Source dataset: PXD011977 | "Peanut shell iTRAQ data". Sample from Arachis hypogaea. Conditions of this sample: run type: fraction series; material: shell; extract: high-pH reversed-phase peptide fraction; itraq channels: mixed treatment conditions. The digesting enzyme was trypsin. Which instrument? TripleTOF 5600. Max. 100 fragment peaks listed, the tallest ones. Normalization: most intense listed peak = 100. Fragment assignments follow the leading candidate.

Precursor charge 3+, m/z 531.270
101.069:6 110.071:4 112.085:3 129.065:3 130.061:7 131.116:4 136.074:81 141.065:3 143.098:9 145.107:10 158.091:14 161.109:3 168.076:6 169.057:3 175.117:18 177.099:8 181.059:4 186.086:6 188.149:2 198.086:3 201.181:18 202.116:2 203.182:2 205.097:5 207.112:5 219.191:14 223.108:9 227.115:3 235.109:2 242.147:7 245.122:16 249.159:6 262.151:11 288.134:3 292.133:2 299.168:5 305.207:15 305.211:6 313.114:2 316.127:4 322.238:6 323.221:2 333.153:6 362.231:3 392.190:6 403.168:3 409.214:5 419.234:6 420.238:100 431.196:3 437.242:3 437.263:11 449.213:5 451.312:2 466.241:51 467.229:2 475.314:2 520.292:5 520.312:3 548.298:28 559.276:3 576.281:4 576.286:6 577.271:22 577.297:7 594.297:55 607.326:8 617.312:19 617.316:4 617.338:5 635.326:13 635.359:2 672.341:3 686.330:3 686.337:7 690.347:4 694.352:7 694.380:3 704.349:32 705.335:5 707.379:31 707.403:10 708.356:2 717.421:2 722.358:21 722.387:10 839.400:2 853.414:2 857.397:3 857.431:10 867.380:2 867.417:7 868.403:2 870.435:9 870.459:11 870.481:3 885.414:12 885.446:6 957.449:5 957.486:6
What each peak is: 101.069 = imm(Q) | 112.085 = imm(R-17) | 136.074 = imm(Y) | 158.091 = y1-17 | 175.117 = y1 | 177.099 = internal GF-28 | 186.086 = internal QG | 205.097 = internal GF | 207.112 = internal FS-28 | 235.109 = internal FS | 242.147 = internal LQ | 245.122 = y2-17 | 262.151 = y2 | 299.168 = internal LQG | 305.211 = intact tag | 333.153 = internal QGF | 392.190 = y3-17 | 409.214 = y3 | 420.238 = b1 | 449.213 = y4-17 | 466.241 = y4 | 520.312 = a2 | 548.298 = b2 | 576.286 = y5-18 | 577.271 = y5-17 | 594.297 = y5 | 607.326 = a3 | 617.316 = b3-18 | 635.326 = b3 | 690.347 = y6-17 | 704.349 = b4-18 | 705.335 = b4-17 | 707.379 = y6 | 722.358 = b4 | 853.414 = y7-17 | 857.431 = a5 | 867.417 = b5-18 | 868.403 = b5-17 | 870.435 = y7 | 885.414 = b5 | 957.486 = y8
Best hit: [iTRAQ8plex]-DQSSYLQGFSR
Match probability: 0.99
Close rivals: -
Modifications: an iTRAQ 8-plex tag on the N-terminus
Molecular formula: C62[13C]7H106N19[15N]O23
Matched intensity: 67%
Measured neutral mass: 1590.788 Da
Stretches of unproven order: none